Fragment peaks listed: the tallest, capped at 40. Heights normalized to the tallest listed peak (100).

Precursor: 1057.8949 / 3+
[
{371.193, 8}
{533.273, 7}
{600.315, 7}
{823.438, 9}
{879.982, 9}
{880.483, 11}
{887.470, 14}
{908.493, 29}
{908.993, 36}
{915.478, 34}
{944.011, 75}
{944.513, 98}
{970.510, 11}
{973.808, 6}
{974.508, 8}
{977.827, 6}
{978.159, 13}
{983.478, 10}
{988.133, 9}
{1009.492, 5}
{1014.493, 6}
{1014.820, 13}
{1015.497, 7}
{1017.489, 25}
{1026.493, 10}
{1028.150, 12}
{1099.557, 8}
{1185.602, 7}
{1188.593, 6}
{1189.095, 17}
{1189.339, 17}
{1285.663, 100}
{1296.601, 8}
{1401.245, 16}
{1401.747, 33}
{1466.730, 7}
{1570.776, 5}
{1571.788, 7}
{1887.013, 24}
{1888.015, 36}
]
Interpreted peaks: 371.193 y4 | 600.315 b7 | 1285.663 y14 | 1887.013 b23 | 1888.015 b23 13C
Top candidate: GAGGFPLPPLSPGGGAVAAALGAPPPPAGPGMLPSPA [60%]; anything else [40%]
Precursor neutral mass: 3170.663 Da

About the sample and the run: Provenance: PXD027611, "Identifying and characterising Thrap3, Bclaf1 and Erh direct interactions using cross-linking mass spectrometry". Sample organism: Mus musculus. Experimental condition: strain: mouse embryonic stem cells; material: nuclear extract; treatment: DSSO cross-linking; extract: anti-ARID1A immunoprecipitation, high-pH reversed-phase fractionated. Digestion protease: trypsin. The measurements used Orbitrap Fusion Lumos as the mass spectrometer and CID for fragmentation.